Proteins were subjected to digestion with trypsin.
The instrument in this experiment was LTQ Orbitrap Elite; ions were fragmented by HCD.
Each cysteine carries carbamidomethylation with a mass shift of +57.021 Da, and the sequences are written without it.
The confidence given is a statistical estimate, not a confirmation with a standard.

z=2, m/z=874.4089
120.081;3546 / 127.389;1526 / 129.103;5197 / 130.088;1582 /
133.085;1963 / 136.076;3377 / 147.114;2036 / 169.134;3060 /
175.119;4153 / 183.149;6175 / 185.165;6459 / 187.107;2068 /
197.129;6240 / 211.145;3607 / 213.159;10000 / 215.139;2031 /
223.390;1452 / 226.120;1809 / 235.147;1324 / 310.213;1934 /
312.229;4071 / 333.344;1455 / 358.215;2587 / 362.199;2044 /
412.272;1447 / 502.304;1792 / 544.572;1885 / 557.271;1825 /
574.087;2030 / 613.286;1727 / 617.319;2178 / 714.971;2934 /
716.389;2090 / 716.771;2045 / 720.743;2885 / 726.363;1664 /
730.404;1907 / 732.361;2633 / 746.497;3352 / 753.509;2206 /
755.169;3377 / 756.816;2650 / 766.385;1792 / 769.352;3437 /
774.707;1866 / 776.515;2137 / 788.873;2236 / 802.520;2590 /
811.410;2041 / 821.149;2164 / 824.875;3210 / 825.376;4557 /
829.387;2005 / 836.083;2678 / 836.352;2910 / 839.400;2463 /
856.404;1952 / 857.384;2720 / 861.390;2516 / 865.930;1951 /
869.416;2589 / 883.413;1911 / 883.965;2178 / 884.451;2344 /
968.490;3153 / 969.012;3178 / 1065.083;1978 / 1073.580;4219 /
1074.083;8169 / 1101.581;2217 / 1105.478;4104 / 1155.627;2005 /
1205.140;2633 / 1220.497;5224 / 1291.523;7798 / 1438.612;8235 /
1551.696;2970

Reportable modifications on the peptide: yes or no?
None.

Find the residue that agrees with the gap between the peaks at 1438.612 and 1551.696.
The distance between the peaks is 113.084, which fits the residue mass of leucine or isoleucine (L/I), 113.084.

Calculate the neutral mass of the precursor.
1746.803 Da, calculated as (m/z − 1.00728) × 2.

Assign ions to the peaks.
  120.081 Imm-F
  169.134 a2
  175.119 y1
  197.129 b2
  310.213 b3
  358.215 int PIF
  502.304 y4
  617.319 y5
  732.361 y6
  824.875 y14(2+)
  825.376 y14(2+) 13C
  861.390 y7
  869.416 b8-18
  1105.478 y9
  1220.497 y10
  1291.523 y11
  1438.612 y12
  1551.696 y13

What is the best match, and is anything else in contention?
VPIFADDEEDDVVER - 0.99